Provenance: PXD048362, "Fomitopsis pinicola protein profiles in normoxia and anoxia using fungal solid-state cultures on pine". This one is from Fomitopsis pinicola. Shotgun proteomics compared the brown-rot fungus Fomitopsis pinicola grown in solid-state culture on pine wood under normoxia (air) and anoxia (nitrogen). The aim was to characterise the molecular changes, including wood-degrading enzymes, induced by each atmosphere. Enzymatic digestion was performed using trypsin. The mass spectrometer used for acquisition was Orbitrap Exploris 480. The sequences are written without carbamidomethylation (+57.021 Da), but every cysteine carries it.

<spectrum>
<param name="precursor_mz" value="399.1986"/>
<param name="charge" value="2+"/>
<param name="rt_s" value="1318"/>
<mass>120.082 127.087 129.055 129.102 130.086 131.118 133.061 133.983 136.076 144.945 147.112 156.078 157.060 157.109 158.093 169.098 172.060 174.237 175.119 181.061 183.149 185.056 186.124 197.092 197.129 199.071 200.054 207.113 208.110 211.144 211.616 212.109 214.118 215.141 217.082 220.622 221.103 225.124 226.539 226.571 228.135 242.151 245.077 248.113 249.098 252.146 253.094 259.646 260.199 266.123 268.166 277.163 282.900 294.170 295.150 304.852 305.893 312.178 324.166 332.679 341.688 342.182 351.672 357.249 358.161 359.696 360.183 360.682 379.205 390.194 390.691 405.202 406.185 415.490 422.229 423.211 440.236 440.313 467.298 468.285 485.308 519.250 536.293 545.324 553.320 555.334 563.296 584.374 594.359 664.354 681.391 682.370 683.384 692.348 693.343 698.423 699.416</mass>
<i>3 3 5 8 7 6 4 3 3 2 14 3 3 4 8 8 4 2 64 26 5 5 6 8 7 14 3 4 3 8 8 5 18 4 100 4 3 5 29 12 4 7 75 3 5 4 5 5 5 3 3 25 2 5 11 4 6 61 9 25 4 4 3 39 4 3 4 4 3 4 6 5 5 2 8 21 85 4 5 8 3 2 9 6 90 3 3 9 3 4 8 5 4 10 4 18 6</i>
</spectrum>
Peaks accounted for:
  217.082 a2
  553.320 y5
  245.077 b2
  175.119 y1
  312.178 y2
  277.163 y5(2+)
  332.679 y6-H2O(2+)
  295.150 y2-NH3
  536.293 y5-NH3
  158.093 y1-NH3
  242.151 int(AGL)
  682.370 y6
  294.170 y2-H2O
  390.194 p-H2O(2+)
  341.688 y6(2+)
  157.109 y1-H2O
  664.354 y6-H2O
Putative IDs:
#1 DEAGLHR, 65%
#2 other, 35%
Neutral mass: 796.383 Da